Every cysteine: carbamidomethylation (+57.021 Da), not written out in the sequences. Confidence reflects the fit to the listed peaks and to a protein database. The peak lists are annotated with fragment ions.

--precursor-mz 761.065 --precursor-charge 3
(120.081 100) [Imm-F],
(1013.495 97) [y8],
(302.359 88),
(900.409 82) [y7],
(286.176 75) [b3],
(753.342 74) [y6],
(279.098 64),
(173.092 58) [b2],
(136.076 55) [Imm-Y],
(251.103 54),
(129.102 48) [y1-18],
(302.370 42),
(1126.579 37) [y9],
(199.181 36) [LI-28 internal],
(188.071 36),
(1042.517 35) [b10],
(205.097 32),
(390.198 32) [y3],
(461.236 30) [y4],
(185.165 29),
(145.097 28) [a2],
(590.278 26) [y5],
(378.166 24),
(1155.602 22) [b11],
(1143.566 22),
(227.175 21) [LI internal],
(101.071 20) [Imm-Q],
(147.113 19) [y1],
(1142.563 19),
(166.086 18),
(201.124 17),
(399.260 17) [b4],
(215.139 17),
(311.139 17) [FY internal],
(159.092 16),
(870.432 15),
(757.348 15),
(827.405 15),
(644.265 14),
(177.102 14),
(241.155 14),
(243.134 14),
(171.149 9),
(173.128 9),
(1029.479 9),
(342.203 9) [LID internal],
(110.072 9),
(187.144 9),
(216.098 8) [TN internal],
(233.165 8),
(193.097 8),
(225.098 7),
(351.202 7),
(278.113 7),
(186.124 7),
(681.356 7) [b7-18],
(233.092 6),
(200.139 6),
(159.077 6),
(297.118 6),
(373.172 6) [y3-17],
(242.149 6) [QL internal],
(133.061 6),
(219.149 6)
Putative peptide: TALIDGQTNQLILFYEANEK (confidence 99%)
Mods: none; Molecular formula: C102H161N25O34; Calculated mass: 2280.1638 Da; Matched intensity: 58%; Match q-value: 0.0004

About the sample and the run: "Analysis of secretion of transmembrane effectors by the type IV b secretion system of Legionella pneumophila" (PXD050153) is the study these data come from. Organism of origin: Legionella pneumophila. Cleavage enzyme: trypsin. Fragment spectra were generated by HCD and measured on Q Exactive.